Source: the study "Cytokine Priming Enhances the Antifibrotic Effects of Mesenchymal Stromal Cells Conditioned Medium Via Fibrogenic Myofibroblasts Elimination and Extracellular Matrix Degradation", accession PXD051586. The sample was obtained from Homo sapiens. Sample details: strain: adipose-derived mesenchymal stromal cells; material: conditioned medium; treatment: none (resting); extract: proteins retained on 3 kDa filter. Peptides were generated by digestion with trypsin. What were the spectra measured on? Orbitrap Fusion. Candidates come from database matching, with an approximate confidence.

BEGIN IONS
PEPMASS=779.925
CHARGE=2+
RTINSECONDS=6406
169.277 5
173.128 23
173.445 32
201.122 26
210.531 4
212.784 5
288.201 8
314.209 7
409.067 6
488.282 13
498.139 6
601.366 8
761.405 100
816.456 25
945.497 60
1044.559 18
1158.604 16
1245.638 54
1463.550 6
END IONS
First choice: SLISNVESQLAEIR
How sure: very strong, 99%
Chemical formula: C66H115N19O24; Explained intensity: 61%; Bond coverage: 9 of 13; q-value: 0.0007; Neutral mass: 1557.835 Da; Termini: one end was not made by the enzyme
Explained peaks:
y8+	945.50
y11+	1245.64
b2+	201.12
y7+	816.46
a2+	173.13
y9+	1044.56
y10+	1158.60
y4+	488.28
y5+	601.37
y2+	288.20
b3+	314.21